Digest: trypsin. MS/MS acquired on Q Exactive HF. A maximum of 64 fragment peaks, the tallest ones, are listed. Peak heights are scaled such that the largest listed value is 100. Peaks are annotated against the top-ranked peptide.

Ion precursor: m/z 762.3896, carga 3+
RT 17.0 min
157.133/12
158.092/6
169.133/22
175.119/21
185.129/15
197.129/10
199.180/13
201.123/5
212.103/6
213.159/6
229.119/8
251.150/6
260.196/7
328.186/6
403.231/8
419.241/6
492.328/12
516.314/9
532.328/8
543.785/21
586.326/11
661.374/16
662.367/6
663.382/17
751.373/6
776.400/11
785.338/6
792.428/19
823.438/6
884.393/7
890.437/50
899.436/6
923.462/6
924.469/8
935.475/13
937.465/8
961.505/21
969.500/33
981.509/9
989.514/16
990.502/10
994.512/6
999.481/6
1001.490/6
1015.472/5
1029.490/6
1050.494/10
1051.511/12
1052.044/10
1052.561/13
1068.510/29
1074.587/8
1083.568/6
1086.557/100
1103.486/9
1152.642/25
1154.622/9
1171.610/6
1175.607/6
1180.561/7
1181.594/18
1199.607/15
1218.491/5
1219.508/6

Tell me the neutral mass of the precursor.
2284.147 Da, the result of (m/z minus 1.00728) times 3.

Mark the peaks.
{"y1 +R": 175.119, "y3 +LM": 419.241, "y4 +L": 532.328, "y5 +E": 661.374, "y6 +D": 776.400, "y7 +N": 890.437, "y8 +V": 989.514, "y9 +P": 1086.557, "y9(2+)": 543.785, "y18(2+)": 1001.490, "b2 +IA": 185.129, "b8": 751.373, "b10 +FT": 999.481, "b12 +SL": 1199.607, "b19(2+)": 990.502, "y1-NH3": 158.092, "b11-H2O": 1068.510, "b12-H2O": 1181.594, "b19-H2O(2+)": 981.509, "a2": 157.133, "a12": 1171.610, "PV-CO internal": 169.133, "PV internal": 197.129, "SL internal": 201.123, "VE internal": 229.119}

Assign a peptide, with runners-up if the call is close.
IAVESGHGFTSLPVNDELLMR, almost certain, 99%